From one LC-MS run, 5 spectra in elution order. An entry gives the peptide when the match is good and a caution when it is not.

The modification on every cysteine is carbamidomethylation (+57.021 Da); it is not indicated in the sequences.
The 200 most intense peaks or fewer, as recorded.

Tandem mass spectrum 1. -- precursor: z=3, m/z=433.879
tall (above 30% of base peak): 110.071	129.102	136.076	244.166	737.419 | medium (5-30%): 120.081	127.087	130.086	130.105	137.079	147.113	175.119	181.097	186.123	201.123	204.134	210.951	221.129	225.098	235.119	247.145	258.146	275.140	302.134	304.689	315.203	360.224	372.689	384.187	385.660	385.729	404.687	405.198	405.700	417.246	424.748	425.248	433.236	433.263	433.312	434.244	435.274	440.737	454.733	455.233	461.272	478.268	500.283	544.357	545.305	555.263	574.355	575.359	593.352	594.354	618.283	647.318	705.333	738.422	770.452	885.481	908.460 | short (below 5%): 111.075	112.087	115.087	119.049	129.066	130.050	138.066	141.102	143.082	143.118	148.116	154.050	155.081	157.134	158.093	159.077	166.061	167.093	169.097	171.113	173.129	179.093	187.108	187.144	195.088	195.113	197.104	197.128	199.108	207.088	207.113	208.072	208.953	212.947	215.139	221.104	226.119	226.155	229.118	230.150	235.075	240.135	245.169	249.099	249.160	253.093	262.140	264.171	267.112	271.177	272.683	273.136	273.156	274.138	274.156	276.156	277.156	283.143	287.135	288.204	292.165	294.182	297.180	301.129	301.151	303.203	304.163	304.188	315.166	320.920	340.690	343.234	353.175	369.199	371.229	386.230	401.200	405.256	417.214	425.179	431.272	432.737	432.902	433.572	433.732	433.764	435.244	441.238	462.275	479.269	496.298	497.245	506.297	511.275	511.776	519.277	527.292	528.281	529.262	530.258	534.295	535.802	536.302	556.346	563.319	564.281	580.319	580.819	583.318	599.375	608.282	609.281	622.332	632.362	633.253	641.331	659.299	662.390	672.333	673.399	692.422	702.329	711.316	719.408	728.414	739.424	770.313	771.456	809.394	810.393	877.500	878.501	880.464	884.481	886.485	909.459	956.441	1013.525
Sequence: TNKGEEYYAPK
Chance of being right: 0.85
Close rivals: something else 0.15
Peak assignments: 129.102 is y1-H2O, 130.086 is y1-NH3, 130.105 is y1-H2O M+1, 136.076 is imm. Y, 137.079 is imm. Y M+1, 147.113 is y1, 148.116 is y1 M+1, 226.155 is y2-H2O, 244.166 is y2, 245.169 is y2 M+1, 315.203 is y3, 384.187 is b4-NH3, 478.268 is y4, 479.269 is y4 M+1, 530.258 is b5, 641.331 is y5, 659.299 is b6, 956.441 is y8
Probably mixed in: KYITGVGK (2+, m/z 433.26): 204.134 is y2, 292.165 is b2, 303.203 is y3, 360.224 is y4, 461.272 is y5, 506.297 is b4, 563.319 is b5, 574.355 is y6, 662.390 is b6, 719.408 is b7, 737.419 is y7

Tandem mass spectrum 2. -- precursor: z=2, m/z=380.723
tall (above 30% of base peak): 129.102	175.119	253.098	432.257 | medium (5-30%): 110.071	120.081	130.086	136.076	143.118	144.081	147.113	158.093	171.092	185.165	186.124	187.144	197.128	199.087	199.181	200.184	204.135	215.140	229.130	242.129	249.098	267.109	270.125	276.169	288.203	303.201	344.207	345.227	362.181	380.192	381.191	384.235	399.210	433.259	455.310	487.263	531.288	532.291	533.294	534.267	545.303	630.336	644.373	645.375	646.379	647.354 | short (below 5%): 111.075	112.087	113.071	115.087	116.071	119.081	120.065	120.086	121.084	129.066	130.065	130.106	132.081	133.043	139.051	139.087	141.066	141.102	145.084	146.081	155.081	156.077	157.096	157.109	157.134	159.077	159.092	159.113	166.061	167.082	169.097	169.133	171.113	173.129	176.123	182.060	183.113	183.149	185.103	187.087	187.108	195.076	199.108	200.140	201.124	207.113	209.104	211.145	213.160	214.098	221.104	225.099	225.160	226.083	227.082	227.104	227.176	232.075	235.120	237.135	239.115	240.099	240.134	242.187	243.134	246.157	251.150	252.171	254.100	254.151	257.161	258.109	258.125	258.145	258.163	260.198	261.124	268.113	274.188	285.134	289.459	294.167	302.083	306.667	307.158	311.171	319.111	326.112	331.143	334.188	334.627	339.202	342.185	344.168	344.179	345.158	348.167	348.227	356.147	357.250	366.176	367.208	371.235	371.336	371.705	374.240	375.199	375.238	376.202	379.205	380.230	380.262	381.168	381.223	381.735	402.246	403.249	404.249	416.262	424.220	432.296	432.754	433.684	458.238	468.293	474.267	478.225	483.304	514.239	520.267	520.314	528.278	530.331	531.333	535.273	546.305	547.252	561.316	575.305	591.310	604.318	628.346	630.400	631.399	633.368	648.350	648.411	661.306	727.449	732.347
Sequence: ILCAVGK
Chance of being right: 0.90
Peak assignments: 129.102 is y1-H2O, 130.086 is y1-NH3, 130.106 is y1-H2O M+1, 133.043 is imm. C(cam), 147.113 is y1, 186.124 is y2-H2O, 187.108 is y2-NH3, 199.181 is a2, 200.184 is a2 M+1, 204.135 is y2, 227.176 is b2, 303.201 is y3, 374.240 is y4, 458.238 is b4, 534.267 is y5, 535.273 is y5 M+1, 647.354 is y6

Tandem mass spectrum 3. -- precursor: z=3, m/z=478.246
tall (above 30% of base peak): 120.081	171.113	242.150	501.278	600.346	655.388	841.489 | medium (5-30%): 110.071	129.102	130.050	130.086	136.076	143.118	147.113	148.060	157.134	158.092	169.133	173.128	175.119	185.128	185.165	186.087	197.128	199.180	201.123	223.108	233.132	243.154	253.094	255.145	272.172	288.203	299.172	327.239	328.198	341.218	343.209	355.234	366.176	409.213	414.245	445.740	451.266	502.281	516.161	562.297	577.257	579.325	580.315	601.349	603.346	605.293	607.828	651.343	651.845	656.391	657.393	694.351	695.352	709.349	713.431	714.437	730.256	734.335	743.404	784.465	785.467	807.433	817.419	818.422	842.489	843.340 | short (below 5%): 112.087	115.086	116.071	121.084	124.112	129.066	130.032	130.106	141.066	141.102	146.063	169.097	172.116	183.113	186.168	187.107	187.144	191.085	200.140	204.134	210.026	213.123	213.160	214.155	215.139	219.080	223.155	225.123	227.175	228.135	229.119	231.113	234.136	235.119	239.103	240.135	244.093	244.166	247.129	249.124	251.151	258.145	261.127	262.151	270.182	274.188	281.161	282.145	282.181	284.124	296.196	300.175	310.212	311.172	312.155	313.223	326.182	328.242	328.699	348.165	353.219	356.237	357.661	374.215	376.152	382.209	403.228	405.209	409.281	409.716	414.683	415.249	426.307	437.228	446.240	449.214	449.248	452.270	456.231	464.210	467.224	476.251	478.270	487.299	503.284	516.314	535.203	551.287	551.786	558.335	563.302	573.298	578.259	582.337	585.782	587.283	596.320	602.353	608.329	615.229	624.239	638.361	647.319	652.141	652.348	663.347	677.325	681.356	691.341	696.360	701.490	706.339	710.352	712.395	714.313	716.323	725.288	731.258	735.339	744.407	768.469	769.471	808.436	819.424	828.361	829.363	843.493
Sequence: unknown
Part of the spectrum fits: LGALVSAAPR (2+, m/z 477.79): 171.113 is b2, 175.119 is y1, 242.150 is b3, 272.172 is y2, 343.209 is y3, 355.234 is b4, 414.245 is y4, 501.278 is y5, 600.346 is y6, 713.431 is y7, 784.465 is y8, 841.489 is y9

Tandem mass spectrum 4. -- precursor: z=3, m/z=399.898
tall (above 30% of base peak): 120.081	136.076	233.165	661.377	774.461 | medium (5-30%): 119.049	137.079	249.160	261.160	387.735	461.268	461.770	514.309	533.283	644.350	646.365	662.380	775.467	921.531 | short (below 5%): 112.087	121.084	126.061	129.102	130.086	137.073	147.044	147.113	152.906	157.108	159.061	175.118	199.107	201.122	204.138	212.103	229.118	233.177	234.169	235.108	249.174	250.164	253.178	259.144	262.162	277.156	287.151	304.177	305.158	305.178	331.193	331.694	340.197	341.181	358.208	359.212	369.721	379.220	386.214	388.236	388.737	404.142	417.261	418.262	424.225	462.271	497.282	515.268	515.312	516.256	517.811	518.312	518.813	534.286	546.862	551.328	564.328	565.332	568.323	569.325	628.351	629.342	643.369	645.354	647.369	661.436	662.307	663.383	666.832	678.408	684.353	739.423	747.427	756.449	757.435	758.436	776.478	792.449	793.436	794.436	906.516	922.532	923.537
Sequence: LYFKRVPM(ox)K
Chance of being right: 0.60
Close rivals: something else 0.40
Peak assignments: 112.087 is imm. R-NH3, 120.081 is imm. F, 121.084 is imm. F M+1, 129.102 is y1-H2O, 130.086 is y1-NH3, 136.076 is imm. Y, 137.079 is imm. Y M+1, 147.113 is y1, 249.160 is a2, 250.164 is a2 M+1, 259.144 is b2-H2O, 277.156 is b2, 379.220 is y6-NH3(2+), 387.735 is y6(2+), 388.236 is y6(2+) M+1, 388.737 is y6(2+) M+2, 424.225 is b3, 461.268 is y7(2+), 461.770 is y7(2+) M+1, 462.271 is y7(2+) M+2, 629.342 is y5-NH3, 646.365 is y5, 647.369 is y5 M+1, 757.435 is y6-NH3, 758.436 is y6-NH3 M+1, 774.461 is y6, 775.467 is y6 M+1, 921.531 is y7, 922.532 is y7 M+1, 923.537 is y7 M+2

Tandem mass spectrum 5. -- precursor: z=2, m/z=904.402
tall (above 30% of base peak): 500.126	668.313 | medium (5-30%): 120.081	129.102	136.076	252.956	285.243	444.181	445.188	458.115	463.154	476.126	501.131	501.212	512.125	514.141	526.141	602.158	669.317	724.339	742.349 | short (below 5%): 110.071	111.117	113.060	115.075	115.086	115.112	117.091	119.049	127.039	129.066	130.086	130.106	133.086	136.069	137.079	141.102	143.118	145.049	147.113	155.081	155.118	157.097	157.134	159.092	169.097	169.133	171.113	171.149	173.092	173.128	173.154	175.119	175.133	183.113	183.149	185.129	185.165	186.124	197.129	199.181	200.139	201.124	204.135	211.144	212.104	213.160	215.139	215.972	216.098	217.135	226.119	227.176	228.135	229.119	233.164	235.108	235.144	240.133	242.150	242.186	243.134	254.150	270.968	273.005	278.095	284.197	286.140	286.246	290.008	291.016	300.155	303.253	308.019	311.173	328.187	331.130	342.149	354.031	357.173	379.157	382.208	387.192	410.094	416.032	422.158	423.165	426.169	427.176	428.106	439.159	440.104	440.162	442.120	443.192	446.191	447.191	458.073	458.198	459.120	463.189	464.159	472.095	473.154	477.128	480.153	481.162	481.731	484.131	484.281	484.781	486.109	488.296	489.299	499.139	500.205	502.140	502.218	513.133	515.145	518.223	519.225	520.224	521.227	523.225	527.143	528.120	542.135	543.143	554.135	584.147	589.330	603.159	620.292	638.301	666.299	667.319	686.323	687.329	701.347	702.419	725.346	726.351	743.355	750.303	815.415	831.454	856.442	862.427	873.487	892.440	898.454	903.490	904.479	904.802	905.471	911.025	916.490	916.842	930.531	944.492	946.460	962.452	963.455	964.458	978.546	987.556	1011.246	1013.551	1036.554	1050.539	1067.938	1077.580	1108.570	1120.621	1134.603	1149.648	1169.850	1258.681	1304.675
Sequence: no peptide assigned

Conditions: The proteins had been digested by trypsin. Instrument used: Orbitrap Exploris 480. Fragmentation used: HCD.